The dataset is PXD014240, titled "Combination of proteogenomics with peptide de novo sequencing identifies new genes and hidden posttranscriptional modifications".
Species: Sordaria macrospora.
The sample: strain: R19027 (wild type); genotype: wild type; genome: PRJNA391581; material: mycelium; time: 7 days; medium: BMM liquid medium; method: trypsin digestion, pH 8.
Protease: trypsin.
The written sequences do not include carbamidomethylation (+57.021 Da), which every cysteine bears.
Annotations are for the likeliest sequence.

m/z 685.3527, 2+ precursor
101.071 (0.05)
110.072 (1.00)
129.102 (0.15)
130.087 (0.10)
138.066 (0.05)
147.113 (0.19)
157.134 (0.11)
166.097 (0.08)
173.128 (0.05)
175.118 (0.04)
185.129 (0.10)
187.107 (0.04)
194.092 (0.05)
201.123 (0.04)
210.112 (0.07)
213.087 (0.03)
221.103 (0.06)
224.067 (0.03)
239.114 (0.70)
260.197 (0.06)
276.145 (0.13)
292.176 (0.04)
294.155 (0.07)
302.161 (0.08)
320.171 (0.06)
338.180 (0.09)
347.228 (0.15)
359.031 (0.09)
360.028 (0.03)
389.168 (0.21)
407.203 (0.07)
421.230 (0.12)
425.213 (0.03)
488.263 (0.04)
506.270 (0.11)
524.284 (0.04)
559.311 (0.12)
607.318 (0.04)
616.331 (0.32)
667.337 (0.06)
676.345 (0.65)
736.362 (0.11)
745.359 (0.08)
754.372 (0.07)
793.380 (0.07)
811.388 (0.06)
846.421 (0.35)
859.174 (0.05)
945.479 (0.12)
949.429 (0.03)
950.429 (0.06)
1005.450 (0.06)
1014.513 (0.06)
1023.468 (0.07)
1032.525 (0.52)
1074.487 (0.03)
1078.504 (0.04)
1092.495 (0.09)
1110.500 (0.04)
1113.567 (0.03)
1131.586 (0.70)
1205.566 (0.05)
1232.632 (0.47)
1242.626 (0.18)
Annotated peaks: y(1) 147.113, y(2) 260.197, y(3) 347.228, y(5) 559.311, y(6) 616.331, y(7) 745.359, y(8) 846.421, y(9) 945.479, y(10) 1032.525, y(11) 1131.586, y(12) 1232.632, b(2) 239.114, b(3) 338.180, b(4) 425.213, b(5) 524.284, b(7) 754.372, b(8) 811.388, b(10) 1023.468, b(11) 1110.500, y(1)-H2O 129.102, y(1)-NH3 130.087, y(10)-H2O 1014.513, y(11)-H2O 1113.567, b(2)-H2O 221.103, b(3)-H2O 320.171, b(4)-H2O 407.203, b(5)-H2O 506.270, b(6)-H2O 607.318, b(7)-H2O 736.362, b(8)-H2O 793.380, b(10)-H2O 1005.450, b(11)-H2O 1092.495, b(12)-H2O 1205.566, precursor-H2O(2+) 676.345, internal TV-CO 173.128, internal VS 187.107, internal TV 201.123, internal PD 213.087, imm H 110.072
Proposed peptides:
1. HTVSVTEGPDSLK - firm, 99%
Theoretical neutral mass: 1368.6885 Da; Error: +1.7 ppm; Intensity explained: 79%; Cleavages seen: 11 of 12; Taxon: Sordaria macrospora; Measured neutral mass: 1368.691 Da; Peptide ends: one end was not made by the enzyme; Residues the ladder does not order: P9-D10